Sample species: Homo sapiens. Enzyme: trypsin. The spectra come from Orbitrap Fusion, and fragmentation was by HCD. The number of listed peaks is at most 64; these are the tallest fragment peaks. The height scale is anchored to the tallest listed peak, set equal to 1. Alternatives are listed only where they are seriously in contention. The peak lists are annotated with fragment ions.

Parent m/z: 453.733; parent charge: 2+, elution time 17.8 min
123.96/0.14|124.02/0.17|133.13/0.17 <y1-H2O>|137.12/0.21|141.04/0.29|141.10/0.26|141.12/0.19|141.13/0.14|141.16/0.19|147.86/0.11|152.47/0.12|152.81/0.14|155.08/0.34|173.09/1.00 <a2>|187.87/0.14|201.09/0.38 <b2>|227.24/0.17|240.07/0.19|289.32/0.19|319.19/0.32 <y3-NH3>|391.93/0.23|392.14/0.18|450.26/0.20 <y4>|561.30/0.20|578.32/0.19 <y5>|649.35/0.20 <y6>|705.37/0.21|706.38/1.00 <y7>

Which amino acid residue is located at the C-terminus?
Lysine, K.

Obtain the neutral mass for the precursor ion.
By the relation M = (m/z − 1.00728) × 2, M is 905.451 Da.

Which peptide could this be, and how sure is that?
1. AEGAQNQGK[+4.0251] | very high, 99%

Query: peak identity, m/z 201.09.
It is b2 at m/z 201.09: the first 2 residues (AE), charge 1+.